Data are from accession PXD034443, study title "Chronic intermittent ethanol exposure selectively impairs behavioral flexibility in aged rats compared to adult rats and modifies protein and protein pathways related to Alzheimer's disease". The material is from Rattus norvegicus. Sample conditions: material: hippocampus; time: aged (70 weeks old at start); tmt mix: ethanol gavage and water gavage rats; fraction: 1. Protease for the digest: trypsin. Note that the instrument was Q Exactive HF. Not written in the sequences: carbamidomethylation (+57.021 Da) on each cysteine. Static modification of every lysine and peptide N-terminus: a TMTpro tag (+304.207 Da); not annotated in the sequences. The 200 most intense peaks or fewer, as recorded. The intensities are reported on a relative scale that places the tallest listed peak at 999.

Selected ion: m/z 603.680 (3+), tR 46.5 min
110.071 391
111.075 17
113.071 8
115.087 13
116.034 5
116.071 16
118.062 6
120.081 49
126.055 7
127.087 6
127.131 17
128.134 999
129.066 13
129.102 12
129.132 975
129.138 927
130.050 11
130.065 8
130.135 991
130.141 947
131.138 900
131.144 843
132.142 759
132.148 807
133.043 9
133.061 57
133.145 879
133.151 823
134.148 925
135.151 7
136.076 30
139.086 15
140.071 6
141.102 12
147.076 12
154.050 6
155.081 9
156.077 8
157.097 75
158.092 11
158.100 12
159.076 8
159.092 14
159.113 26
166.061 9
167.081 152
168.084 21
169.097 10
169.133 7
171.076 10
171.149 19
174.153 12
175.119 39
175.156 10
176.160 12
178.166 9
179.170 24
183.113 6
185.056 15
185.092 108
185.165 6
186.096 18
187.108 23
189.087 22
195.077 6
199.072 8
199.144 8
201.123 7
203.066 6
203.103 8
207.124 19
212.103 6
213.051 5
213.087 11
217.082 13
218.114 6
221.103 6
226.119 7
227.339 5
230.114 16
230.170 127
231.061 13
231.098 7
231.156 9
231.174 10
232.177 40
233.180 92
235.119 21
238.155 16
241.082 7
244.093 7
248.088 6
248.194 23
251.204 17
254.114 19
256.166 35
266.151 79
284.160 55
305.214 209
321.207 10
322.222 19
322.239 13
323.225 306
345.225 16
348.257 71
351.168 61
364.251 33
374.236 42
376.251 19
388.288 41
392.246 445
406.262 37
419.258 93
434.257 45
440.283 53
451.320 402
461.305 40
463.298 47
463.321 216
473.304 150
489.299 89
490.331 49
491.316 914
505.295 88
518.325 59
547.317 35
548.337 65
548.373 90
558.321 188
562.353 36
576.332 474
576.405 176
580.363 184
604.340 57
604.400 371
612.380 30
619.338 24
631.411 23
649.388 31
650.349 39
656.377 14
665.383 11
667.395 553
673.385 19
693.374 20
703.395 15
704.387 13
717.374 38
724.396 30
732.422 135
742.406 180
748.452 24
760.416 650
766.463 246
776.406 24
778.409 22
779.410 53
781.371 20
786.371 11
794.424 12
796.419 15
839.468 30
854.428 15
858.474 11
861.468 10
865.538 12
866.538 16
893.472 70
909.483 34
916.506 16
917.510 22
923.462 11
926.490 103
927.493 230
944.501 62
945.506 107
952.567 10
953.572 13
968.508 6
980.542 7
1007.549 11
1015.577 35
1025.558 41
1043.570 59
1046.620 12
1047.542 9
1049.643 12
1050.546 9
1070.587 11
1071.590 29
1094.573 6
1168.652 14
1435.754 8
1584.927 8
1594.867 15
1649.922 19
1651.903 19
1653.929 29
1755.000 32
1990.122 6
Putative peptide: PSSPSPSVVSEK
Reliability: fairly high
Lower-ranked matches: SPSPSPSVVSEK (very low)
Two adjacent residues could be the other way round.
Modifications: only the fixed ones | Chemical formula: C67[13C]14H135N15[15N]4O26 | Explained intensity: 69% | Cleavages seen: 11 of 11 | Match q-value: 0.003 | Protein match: Calcium-dependent secretion activator 1 (Cadps, Q62717)
Fragment ions for the first candidate: 451.32 = y1, 580.36 = y2, 667.40 = y3, 766.46 = y4, 865.54 = y5, 952.57 = y6, 704.39 = y11^2+, 489.30 = b2, 576.33 = b3, 673.39 = b4, 760.42 = b5, 944.50 = b7, 1043.57 = b8, 562.35 = y2-18, 649.39 = y3-18, 748.45 = y4-18, 558.32 = b3-18, 742.41 = b5-18, 926.49 = b7-18, 1025.56 = b8-18, 461.31 = a2, 548.34 = a3, 732.42 = a5, 916.51 = a7, 1015.58 = a8, 266.15 = PSV-18 internal, 284.16 = PSV internal, 305.21 = whole tag, 127.13 = tag reporter, 128.13 = tag reporter, 129.13 = tag reporter, 129.14 = tag reporter, 130.14 = tag reporter, 130.14 = tag reporter, 131.14 = tag reporter, 131.14 = tag reporter, 132.14 = tag reporter, 132.15 = tag reporter, 133.15 = tag reporter, 133.15 = tag reporter, 134.15 = tag reporter, 135.15 = tag reporter